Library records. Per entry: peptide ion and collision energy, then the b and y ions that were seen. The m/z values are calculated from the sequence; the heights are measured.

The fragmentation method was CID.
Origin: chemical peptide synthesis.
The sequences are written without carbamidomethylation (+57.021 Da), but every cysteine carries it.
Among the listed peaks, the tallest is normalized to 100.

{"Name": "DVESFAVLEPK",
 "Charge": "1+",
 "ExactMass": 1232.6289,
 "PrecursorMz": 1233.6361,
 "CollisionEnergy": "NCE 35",
 "mz_array": [1118.609, 1087.531, 1019.541, 990.478, 890.498, 861.435, 803.466, 748.351, 656.398, 649.283, 585.361, 578.246, 486.292, 431.177, 373.208, 344.145],
 "intensity_array": [57.0, 5.0, 13.0, 88.0, 54.0, 86.0, 10.0, 100.0, 21.0, 72.0, 25.0, 9.0, 36.0, 7.0, 3.0, 2.0],
 "annotation": ["y10", "b10", "y9", "b9", "y8", "b8", "y7", "b7", "y6", "b6", "y5", "b5", "y4", "b4", "y3", "b3"]}

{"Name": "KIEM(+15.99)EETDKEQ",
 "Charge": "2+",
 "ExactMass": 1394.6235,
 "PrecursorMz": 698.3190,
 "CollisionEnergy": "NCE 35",
 "mz_array": [1267.536, 1249.562, 1154.452, 1120.519, 1025.409, 992.424, 878.374, 877.397, 776.349, 647.307, 634.272, 625.284, 620.289, 560.763, 404.214, 371.229, 242.186],
 "intensity_array": [8.6, 8.6, 11.4, 25.7, 11.4, 57.1, 14.3, 11.4, 11.4, 14.3, 28.6, 100.0, 42.8, 8.6, 22.9, 8.6, 5.7],
 "annotation": ["y10", "b10", "y9", "b9", "y8", "b8", "y7", "b7", "b6", "b5", "y10²⁺", "b10²⁺", "y5", "b9²⁺", "y3", "b3", "b2"]}

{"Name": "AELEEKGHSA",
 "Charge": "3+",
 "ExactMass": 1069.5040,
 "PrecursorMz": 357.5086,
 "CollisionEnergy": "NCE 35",
 "mz_array": [628.305, 500.241, 491.235, 447.719, 443.214, 435.719, 379.177, 314.656, 314.171, 201.087],
 "intensity_array": [1.0, 19.0, 5.0, 2.0, 2.0, 100.0, 3.0, 8.0, 1.0, 15.0],
 "annotation": ["y6", "y9²⁺", "b9²⁺", "b8²⁺", "b4", "y8²⁺", "y7²⁺", "y6²⁺", "b3", "b2"]}

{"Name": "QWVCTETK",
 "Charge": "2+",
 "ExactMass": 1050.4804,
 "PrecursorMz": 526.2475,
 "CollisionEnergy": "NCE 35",
 "mz_array": [905.382, 804.334, 737.350, 638.281, 478.251, 462.218, 414.214, 377.203, 369.179, 315.145, 248.160],
 "intensity_array": [2.0, 4.0, 44.0, 100.0, 50.0, 2.0, 9.0, 16.0, 47.0, 9.0, 15.0],
 "annotation": ["b7", "b6", "y6", "y5", "y4", "y7²⁺", "b3", "y3", "y6²⁺", "b2", "y2"]}

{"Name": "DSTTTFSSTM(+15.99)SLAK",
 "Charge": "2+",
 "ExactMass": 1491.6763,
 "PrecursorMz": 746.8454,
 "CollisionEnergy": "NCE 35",
 "mz_array": [1346.578, 1275.541, 1189.577, 1162.457, 1088.529, 1075.425, 987.482, 928.389, 840.413, 827.342, 753.381, 689.332, 666.349, 653.278, 645.816, 595.292, 565.301, 544.768, 506.209, 418.266, 405.162, 331.234, 304.114, 218.150],
 "intensity_array": [15.0, 11.0, 10.0, 2.0, 36.0, 8.0, 79.0, 3.0, 100.0, 3.0, 26.0, 13.0, 21.0, 19.0, 20.0, 5.0, 13.0, 1.0, 8.0, 13.0, 3.0, 2.0, 2.0, 3.0],
 "annotation": ["b13", "b12", "y11", "b11", "y10", "b10", "y9", "b9", "y8", "b8", "y7", "y13²⁺", "y6", "b6", "y12²⁺", "y11²⁺", "y5", "y10²⁺", "b5", "y4", "b4", "y3", "b3", "y2"]}

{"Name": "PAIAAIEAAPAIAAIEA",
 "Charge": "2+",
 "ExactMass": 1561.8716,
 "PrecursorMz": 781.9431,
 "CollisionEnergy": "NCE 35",
 "mz_array": [1281.705, 1160.667, 1139.631, 1089.630, 1026.547, 976.546, 897.504, 826.467, 808.456, 755.430, 737.419, 666.382, 587.340, 537.340, 474.256, 424.255, 403.219, 282.181],
 "intensity_array": [1.0, 16.0, 2.0, 25.0, 19.0, 5.0, 5.0, 26.0, 75.0, 72.0, 100.0, 17.0, 2.0, 19.0, 7.0, 5.0, 2.0, 1.0],
 "annotation": ["y14", "b13", "y12", "b12", "y11", "b11", "y10", "y9", "b9", "y8", "b8", "b7", "y6", "b6", "y5", "b5", "y4", "b3"]}

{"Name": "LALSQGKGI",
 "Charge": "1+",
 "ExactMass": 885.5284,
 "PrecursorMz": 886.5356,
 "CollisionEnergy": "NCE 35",
 "mz_array": [773.452, 755.441, 702.414, 698.420, 589.330, 570.325, 513.303, 502.298, 385.245, 374.240, 317.218, 298.213],
 "intensity_array": [39.0, 75.0, 35.0, 100.0, 39.0, 21.0, 28.0, 7.0, 5.0, 17.0, 8.0, 3.0],
 "annotation": ["y8", "b8", "y7", "b7", "y6", "b6", "b5", "y5", "b4", "y4", "y3", "b3"]}

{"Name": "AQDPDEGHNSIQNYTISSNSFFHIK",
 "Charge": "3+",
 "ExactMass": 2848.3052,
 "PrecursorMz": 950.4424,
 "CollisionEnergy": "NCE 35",
 "mz_array": [1685.828, 1670.704, 1569.656, 1557.770, 1443.727, 1406.593, 1389.641, 1352.107, 1325.612, 1295.565, 1292.550, 1280.663, 1268.099, 1227.036, 1219.572, 1179.616, 1164.492, 1162.059, 1153.501, 1097.537, 1079.967, 1069.027, 1066.532, 1051.408, 1036.451, 1000.497, 979.500, 964.375, 935.914, 899.960, 892.468, 850.333, 843.418, 835.856, 785.332, 779.388, 778.425, 722.367, 713.274, 703.800, 691.393, 656.252, 646.779, 640.835, 590.311, 582.749, 544.324, 533.769, 527.210, 526.207, 490.253, 446.737, 425.670, 397.256, 389.716, 315.130],
 "intensity_array": [2.2, 1.1, 5.6, 6.7, 11.2, 6.7, 2.2, 30.3, 51.7, 21.3, 12.4, 42.7, 96.6, 10.1, 3.4, 43.8, 15.7, 10.1, 10.1, 15.7, 7.9, 11.2, 100.0, 6.7, 6.7, 6.7, 30.3, 4.5, 12.4, 6.7, 34.8, 11.2, 20.2, 18.0, 23.6, 6.7, 18.0, 7.9, 5.6, 10.1, 10.1, 9.0, 5.6, 4.5, 5.6, 5.6, 11.2, 2.2, 4.5, 2.2, 2.2, 2.2, 2.2, 6.7, 2.2, 6.7],
 "annotation": ["y14", "b15", "b14", "y13", "y12", "b13", "y24²⁺", "b24²⁺", "y23²⁺", "b23²⁺", "b12", "y11", "y22²⁺", "b22²⁺", "y21²⁺", "y10", "b11", "y20²⁺", "b21²⁺", "y19²⁺", "b20²⁺", "y18²⁺", "y9", "b10", "b19²⁺", "y17²⁺", "y8", "b9", "b17²⁺", "y15²⁺", "y7", "b8", "y14²⁺", "b15²⁺", "b14²⁺", "y13²⁺", "y6", "y12²⁺", "b7", "b13²⁺", "y5", "b6", "b12²⁺", "y11²⁺", "y10²⁺", "b11²⁺", "y4", "y9²⁺", "b5", "b10²⁺", "y8²⁺", "y7²⁺", "b8²⁺", "y3", "y6²⁺", "b3"]}

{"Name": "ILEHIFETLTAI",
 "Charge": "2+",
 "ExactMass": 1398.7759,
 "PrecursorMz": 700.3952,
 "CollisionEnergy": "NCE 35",
 "mz_array": [1268.688, 1197.651, 1096.604, 983.520, 907.513, 882.472, 794.429, 753.429, 647.361, 643.853, 634.848, 606.361, 599.329, 587.311, 548.805, 518.318, 493.277, 441.740, 417.271, 304.187],
 "intensity_array": [5.7, 22.6, 30.2, 17.0, 3.8, 17.0, 3.8, 7.6, 13.2, 22.6, 100.0, 30.2, 52.8, 30.2, 9.4, 9.4, 5.7, 1.9, 3.8, 7.6],
 "annotation": ["b11", "b10", "b9", "b8", "y8", "b7", "y7", "b6", "y6", "y11²⁺", "b11²⁺", "b5", "b10²⁺", "y10²⁺", "b9²⁺", "y5", "b4", "b7²⁺", "y4", "y3"]}